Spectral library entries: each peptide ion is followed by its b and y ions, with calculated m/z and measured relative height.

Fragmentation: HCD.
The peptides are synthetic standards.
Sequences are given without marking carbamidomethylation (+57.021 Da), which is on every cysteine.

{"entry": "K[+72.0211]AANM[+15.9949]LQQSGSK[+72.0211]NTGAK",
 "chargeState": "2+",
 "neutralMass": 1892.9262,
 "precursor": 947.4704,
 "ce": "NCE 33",
 "peak_list": [[147.1128, 191, "y1"], [218.1499, 147, "y2"], [272.1605, 388, "b2"], [275.1714, 389, "y3"], [343.1976, 788, "b3"], [376.2191, 346, "y4"], [457.2405, 186, "b4"], [490.2620, 345, "y5"], [604.2759, 291, "b5"], [690.3781, 228, "y6"], [717.3600, 169, "b6"], [777.4101, 196, "y7"], [834.4316, 591, "y8"], [845.4186, 99, "b7"], [921.4636, 1000, "y9"], [1049.5222, 723, "y10"], [1177.5808, 541, "y11"], [1290.6648, 566, "y12"], [1437.7002, 163, "y13"], [1551.7432, 184, "y14"], [1622.7803, 132, "y15"]]}

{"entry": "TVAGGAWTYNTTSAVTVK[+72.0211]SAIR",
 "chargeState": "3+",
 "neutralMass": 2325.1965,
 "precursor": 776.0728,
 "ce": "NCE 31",
 "peak_list": [[175.1190, 564, "y1"], [201.1234, 759, "b2"], [272.1605, 111, "b3"], [288.2030, 269, "y2"], [323.6978, 20, "y5²⁺"], [329.1819, 121, "b4"], [359.2401, 138, "y3"], [386.2034, 77, "b5"], [423.7558, 129, "y7²⁺"], [446.2722, 226, "y4"], [643.3198, 176, "b7"], [646.3882, 342, "y5"], [653.3723, 58, "y12²⁺"], [744.3675, 189, "b8"], [745.4567, 410, "y6"], [846.5043, 1000, "y7"], [935.4889, 33, "y16²⁺"], [945.5728, 298, "y8"], [999.5182, 25, "y18²⁺"], [1016.6099, 122, "y9"], [1063.5475, 48, "y20²⁺"], [1076.5497, 8, "b21²⁺"], [1103.6418, 353, "y10"], [1122.5215, 19, "b11"], [1204.6896, 72, "y11"], [1381.6383, 15, "b14"]]}

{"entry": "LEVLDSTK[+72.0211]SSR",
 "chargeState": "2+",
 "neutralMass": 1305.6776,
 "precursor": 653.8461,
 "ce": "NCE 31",
 "peak_list": [[175.1190, 47, "y1"], [243.1339, 1000, "b2"], [262.1510, 37, "y2"], [342.2024, 359, "b3"], [349.1830, 94, "y3"], [369.1931, 4, "y6²⁺"], [426.7065, 2, "y7²⁺"], [455.2864, 9, "b4"], [483.2485, 13, "y8²⁺"], [532.7828, 1, "y9²⁺"], [549.2991, 66, "y4"], [570.3134, 9, "b5"], [650.3468, 82, "y5"], [657.3454, 5, "b6"], [737.3788, 323, "y6"], [758.3931, 1, "b7"], [852.4058, 724, "y7"], [958.5092, 3, "b8"], [965.4898, 522, "y8"], [1045.5411, 3, "b9"], [1064.5582, 380, "y9"], [1193.6008, 50, "y10"]]}

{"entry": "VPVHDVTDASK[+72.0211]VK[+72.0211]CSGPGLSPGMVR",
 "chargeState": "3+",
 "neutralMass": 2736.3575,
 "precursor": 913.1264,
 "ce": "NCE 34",
 "peak_list": [[175.1190, 301, "y1"], [197.1284, 53, "b2"], [274.1874, 42, "y2"], [280.1547, 37, "y5²⁺"], [405.2278, 46, "y3"], [457.2498, 88, "y9²⁺"], [548.2827, 138, "b5"], [559.3021, 759, "y5"], [611.3091, 41, "b11²⁺"], [646.3341, 613, "y6"], [647.3511, 205, "b6"], [759.4182, 108, "y7"], [816.4396, 111, "y8"], [863.4258, 189, "b8"], [913.4924, 1000, "y9"], [934.4629, 273, "b9"], [970.5139, 519, "y10"], [1021.4949, 227, "b10"], [1057.5459, 551, "y11"], [1221.6110, 373, "b11"], [1320.6794, 389, "b12"], [1520.7955, 97, "b13"]]}

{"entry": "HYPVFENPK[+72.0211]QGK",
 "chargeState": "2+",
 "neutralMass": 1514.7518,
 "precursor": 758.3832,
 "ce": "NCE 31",
 "peak_list": [[147.1128, 268, "y1"], [204.1343, 71, "y2"], [301.1295, 1000, "b2"], [332.1928, 51, "y3"], [387.1845, 31, "b6²⁺"], [398.1823, 13, "b3"], [444.2060, 9, "b7²⁺"], [497.2507, 50, "b4"], [510.2614, 27, "y8²⁺"], [532.3090, 17, "y4"], [608.3220, 5, "y10²⁺"], [629.3617, 265, "y5"], [644.3191, 106, "b5"], [685.3304, 10, "b11²⁺"], [689.8537, 35, "y11²⁺"], [743.4046, 85, "y6"], [773.3617, 19, "b6"], [872.4472, 63, "y7"], [887.4046, 23, "b7"], [984.4574, 3, "b8"], [1019.5156, 74, "y8"], [1118.5841, 13, "y9"], [1184.5735, 11, "b9"], [1215.6368, 671, "y10"], [1312.6321, 18, "b10"], [1378.7002, 42, "y11"]]}